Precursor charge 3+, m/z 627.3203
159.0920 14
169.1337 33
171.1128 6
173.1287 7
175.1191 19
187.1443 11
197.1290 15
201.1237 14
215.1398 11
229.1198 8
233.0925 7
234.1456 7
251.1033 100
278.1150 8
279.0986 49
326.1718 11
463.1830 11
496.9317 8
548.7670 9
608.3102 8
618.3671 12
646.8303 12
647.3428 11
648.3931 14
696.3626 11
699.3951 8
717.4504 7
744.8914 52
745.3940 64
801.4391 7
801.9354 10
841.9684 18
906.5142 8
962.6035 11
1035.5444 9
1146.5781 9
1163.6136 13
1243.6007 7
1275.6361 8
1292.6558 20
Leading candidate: unassigned

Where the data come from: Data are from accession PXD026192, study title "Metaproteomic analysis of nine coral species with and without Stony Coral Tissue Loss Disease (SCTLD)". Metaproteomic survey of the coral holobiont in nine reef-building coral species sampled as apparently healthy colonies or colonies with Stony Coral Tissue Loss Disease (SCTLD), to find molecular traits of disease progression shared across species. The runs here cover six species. Experimental condition: organism: Pseudodiploria clivosa; material: coral nubbin (tissue with skeleton). Proteins were cut into peptides with trypsin. Data acquired on Orbitrap Fusion Lumos.